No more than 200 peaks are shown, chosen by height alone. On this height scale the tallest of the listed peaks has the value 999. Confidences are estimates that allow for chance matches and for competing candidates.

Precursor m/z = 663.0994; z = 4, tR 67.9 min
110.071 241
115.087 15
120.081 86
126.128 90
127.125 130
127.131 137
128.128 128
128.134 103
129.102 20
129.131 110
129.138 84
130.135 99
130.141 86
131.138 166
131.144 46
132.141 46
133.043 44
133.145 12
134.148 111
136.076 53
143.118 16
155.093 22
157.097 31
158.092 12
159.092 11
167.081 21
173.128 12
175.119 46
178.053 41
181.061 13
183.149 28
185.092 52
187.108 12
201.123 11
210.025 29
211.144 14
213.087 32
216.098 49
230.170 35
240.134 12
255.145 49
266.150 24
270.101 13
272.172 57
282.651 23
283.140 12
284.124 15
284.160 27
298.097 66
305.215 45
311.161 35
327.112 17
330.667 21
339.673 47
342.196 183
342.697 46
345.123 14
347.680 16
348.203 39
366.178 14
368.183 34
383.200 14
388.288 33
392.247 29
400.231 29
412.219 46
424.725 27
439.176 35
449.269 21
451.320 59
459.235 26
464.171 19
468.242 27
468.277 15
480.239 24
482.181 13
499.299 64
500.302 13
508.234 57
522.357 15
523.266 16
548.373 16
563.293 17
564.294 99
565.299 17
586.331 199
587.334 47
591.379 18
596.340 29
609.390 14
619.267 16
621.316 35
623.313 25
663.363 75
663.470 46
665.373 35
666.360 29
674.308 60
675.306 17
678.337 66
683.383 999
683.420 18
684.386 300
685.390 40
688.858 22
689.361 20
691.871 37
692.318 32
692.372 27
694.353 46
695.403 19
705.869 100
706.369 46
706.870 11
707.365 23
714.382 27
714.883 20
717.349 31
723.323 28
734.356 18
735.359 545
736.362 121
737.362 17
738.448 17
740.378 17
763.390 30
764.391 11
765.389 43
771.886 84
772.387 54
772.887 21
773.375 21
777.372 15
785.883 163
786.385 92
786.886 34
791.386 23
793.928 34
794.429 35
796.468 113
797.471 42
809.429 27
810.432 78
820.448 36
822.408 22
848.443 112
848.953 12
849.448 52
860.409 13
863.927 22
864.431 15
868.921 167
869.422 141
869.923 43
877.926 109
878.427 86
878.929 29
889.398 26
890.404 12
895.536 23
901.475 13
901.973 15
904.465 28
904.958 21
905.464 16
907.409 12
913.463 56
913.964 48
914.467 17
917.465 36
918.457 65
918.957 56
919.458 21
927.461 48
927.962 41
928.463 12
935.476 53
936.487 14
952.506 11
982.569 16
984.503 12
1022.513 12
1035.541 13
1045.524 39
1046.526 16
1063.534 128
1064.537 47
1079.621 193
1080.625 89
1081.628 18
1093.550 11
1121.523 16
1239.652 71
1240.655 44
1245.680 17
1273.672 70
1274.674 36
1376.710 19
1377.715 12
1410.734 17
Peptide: [+304.2071]-SGDGGGLSQPLHC[+57.0215]PSVLPSVQPR (prob. 0.99)
Mods: a TMTpro tag on the N-terminus and carbamidomethylation on C13 | Formula: C107[13C]7H186N32[15N]2O36S | Monoisotopic mass: 2648.3665 Da | Mass error: +0.7 ppm | Intensity explained: 78% | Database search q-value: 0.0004 | Protein match: Amine oxidase [copper-containing] 3 (Aoc3, O70423) | Residues: 29-51 | Order not shown by the fragments: P10-L11
Matched peaks: y1 = 175.119, y2 = 272.172, y3 = 400.231, y4 = 499.299, y5 = 586.331, y6 = 683.383, y6²⁺ = 342.196, y7 = 796.468, y8 = 895.536, y9 = 982.569, y10 = 1079.621, y11 = 1239.652, y12 = 1376.710, y12²⁺ = 688.858, y14²⁺ = 793.928, y16²⁺ = 901.475, b1 = 392.247, b2 = 449.269, b3 = 564.294, b4 = 621.316, b5 = 678.337, b6 = 735.359, b7 = 848.443, b8 = 935.476, b9 = 1063.534, b11 = 1273.672, b12 = 1410.734, b12²⁺ = 705.869, b13²⁺ = 785.883, b15²⁺ = 877.926, b16²⁺ = 927.461, y1-NH3 = 158.092, y2-NH3 = 255.145, y3-NH3 = 383.200, y6-H2O = 665.373, y6-NH3 = 666.360, b6-H2O = 717.349, b8-H2O = 917.465, b9-H2O = 1045.524, b13-NH3²⁺ = 777.372, b15-H2O²⁺ = 868.921, b16-H2O²⁺ = 918.457, a6 = 707.365, a7 = 820.448, a9 = 1035.541, a11 = 1245.680, internal PS-CO = 157.097, internal PS-H2O = 167.081, internal LS-CO = 173.128, internal PL-CO = 183.149, internal PS = 185.092, internal SV = 187.108, internal LS = 201.123, internal PL = 211.144, internal SQ = 216.098, internal PSV-H2O = 266.150, internal HC[+57.0215]-CO = 270.101, internal PSV = 284.160, internal HC[+57.0215] = 298.097, internal C[+57.0215]PS-H2O = 327.112, internal C[+57.0215]PS = 345.123, internal PLH = 348.203, internal PSVQ = 412.219, internal HC[+57.0215]PS = 482.181, internal PLHC[+57.0215] = 508.234, internal PLHC[+57.0215]PS = 692.318, Imm-H = 110.071, Imm-C(cam) = 133.043, whole tag = 305.215, tag reporter = 126.128, tag reporter = 127.125, tag reporter = 127.131, tag reporter = 128.128, tag reporter = 128.134, tag reporter = 129.131, tag reporter = 129.138, tag reporter = 130.135, tag reporter = 130.141, tag reporter = 131.138, tag reporter = 131.144, tag reporter = 132.141, tag reporter = 133.145, tag reporter = 134.148, y6²⁺ 13C = 342.697, y4 13C = 500.302, b3 13C = 565.299, y5 13C = 587.334, y6 13C = 684.386, y6 13C2 = 685.390, y12²⁺ 13C = 689.361, b12²⁺ 13C = 706.369, b12²⁺ 13C2 = 706.870, b6 13C = 736.362, b6 13C2 = 737.362, b13²⁺ 13C = 786.385, b13²⁺ 13C2 = 786.886, y14²⁺ 13C = 794.429, y7 13C = 797.471, b7 13C = 849.448, b15-H2O²⁺ 13C = 869.422, b15-H2O²⁺ 13C2 = 869.923, b15²⁺ 13C = 878.427, b15²⁺ 13C2 = 878.929, y16²⁺ 13C = 901.973, b16-H2O²⁺ 13C = 918.957, b16-H2O²⁺ 13C2 = 919.458, b16²⁺ 13C = 927.962, b16²⁺ 13C2 = 928.463, b8 13C = 936.487, b9-H2O 13C = 1046.526, b9 13C = 1064.537, y10 13C = 1080.625, y10 13C2 = 1081.628, y11 13C = 1240.655, b11 13C = 1274.674, y12 13C = 1377.715

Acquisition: Species listed for the study: Acyrthosiphon pisum and Mus musculus. Conditions of this sample: material: tissue membrane protein fraction (pooled TMT mix of six tissues); tmt channels: kidney, heart, brain, liver, brown adipose tissue, white adipose tissue (2 replicates each), tissue mixture; extract: SDC-ACE enriched de-palmitoylated peptides; method: TMTpro labelling, high pH RP fractionation, Orbitrap Exploris 480, HCD; fraction: high pH fraction 04. Protein cleavage by trypsin. Precursors were fragmented using HCD.